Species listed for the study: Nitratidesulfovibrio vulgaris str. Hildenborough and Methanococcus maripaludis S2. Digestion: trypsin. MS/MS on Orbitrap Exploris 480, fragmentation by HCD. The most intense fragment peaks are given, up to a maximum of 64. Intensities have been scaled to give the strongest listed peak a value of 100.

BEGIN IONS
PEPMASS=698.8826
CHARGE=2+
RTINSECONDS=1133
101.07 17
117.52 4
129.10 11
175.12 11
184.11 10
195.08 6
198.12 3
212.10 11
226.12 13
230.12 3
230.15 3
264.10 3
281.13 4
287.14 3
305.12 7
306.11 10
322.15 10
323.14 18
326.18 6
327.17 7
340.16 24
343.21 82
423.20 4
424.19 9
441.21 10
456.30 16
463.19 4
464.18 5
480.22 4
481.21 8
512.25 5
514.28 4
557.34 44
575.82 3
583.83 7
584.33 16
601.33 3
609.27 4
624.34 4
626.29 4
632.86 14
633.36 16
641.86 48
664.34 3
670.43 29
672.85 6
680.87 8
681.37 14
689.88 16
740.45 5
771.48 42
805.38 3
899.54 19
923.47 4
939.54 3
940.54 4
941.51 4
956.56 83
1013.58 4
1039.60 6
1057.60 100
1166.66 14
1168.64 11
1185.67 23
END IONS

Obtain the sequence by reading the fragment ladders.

Neutral mass 1395.751 Da (precursor m/z 698.8826, 2+).

Start at 19.018 (water plus a proton) and follow the y series from the C-terminus:
y1 175.12: +156.10 = R
y3 343.21: +168.09 = a mass that would fit A + P
y4 456.30: +113.09 = L/I
y5 557.34: +101.04 = T
y6 670.43: +113.09 = L/I
y7 771.48: +101.05 = T
y8 899.54: +128.06 = Q
y9 956.56: +57.02 = G
y10 1057.60: +101.04 = T
y11 1185.67: +128.07 = Q
Gap between the last y ion and the whole peptide (MH+): 211.09 = a mass that would fit N + P

b fragments, read from the N-terminus, starting with one proton (1.007):
b2 212.10: +211.09 = a mass that would fit N + P
b3 340.16: +128.06 = Q
b4 441.21: +101.05 = T
b6 626.29: +185.08 = a mass that would fit A + N, or G + Q

From these steps alone: <211.09>QTGQTLTL<168.09>R. Each L may be isoleucine.

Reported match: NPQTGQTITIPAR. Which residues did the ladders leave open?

The gap of 211.09 is NP, calculated 211.096.
The gap of 168.09 is PA, calculated 168.090.
Peptide mass: 1395.747 Da (calculated).

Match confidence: near certain
What each peak is: y1 = 175.12, y3 = 343.21, y4 = 456.30, y5 = 557.34, y6 = 670.43, y7 = 771.48, y8 = 899.54, y9 = 956.56, y10 = 1057.60, y11 = 1185.67, y12^2+ = 641.86, b2 = 212.10, b3 = 340.16, b4 = 441.21, b6 = 626.29, y3-NH3 = 326.18, y9-NH3 = 939.54, y10-H2O = 1039.60, y11-NH3 = 1168.64, y11-H2O^2+ = 584.33, y12-H2O^2+ = 632.86, b2-NH3 = 195.08, b3-H2O = 322.15, b3-NH3 = 323.14, b4-H2O = 423.20, b4-NH3 = 424.19, b5-H2O = 480.22, b5-NH3 = 481.21, b6-NH3 = 609.27, b9-H2O = 923.47, a2 = 184.11, precursor-H2O^2+ = 689.88, PQ-CO internal = 198.12, PQ internal = 226.12, QT internal = 230.12, QTG internal = 287.14, PQT internal = 327.17, PQTGQ internal = 512.25, immonium Q = 101.07, y12-H2O^2+ isotope = 633.36, y9-NH3 isotope = 940.54